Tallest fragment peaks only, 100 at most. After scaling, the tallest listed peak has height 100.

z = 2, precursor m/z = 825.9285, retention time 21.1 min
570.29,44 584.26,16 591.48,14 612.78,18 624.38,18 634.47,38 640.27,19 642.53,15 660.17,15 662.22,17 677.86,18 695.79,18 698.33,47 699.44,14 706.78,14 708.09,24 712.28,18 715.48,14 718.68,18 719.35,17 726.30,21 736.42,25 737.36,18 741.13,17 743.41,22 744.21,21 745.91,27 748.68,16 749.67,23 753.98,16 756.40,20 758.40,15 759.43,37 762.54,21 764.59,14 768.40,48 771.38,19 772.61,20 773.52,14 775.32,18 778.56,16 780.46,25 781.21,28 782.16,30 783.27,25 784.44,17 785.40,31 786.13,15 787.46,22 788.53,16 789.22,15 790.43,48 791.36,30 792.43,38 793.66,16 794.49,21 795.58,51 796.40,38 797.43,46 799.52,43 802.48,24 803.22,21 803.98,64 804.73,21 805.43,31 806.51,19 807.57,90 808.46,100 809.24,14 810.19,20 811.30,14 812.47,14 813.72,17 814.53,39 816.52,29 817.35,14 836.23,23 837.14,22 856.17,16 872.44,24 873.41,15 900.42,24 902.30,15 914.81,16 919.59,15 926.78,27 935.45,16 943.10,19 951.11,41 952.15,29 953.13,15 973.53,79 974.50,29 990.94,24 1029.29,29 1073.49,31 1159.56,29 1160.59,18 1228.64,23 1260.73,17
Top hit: AMSTTSVTSSQPGKLR (confidence 0.99)
Modified residues: none; Chemical formula: C67H119N21O25S; Calculated monoisotopic mass: 1649.8407 Da; Mass error: +1.1 ppm; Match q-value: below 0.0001; Source protein: Drebrin-like protein (Dbnl, Q62418); Location: 275-290; Species: Mus musculus; Measured neutral mass: 1649.842 Da; Order taken from the database: M2-T5, S6-V7, P12-R16
Ions assigned: 570.29 (y5), 660.17 (b7-H2O), 698.33 (y6), 699.44 (y6 iso1), 785.40 (y7), 790.43 (y15^2+), 872.44 (y8), 873.41 (y8 iso1), 973.53 (y9), 974.50 (y9 iso1), 1159.56 (y11), 1160.59 (y11 iso1)

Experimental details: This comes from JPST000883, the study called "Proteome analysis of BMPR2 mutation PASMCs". The sample derives from Mus musculus. Sample details: material: pulmonary artery smooth muscle cells; genotype: BMPR2 mutant, PERK conditional knockout; treatment: hypoxia. The peptides come from proteins digested with trypsin. Recorded on Orbitrap Fusion ETD. Fragment masses are of low resolution, good to about 0.5 m/z.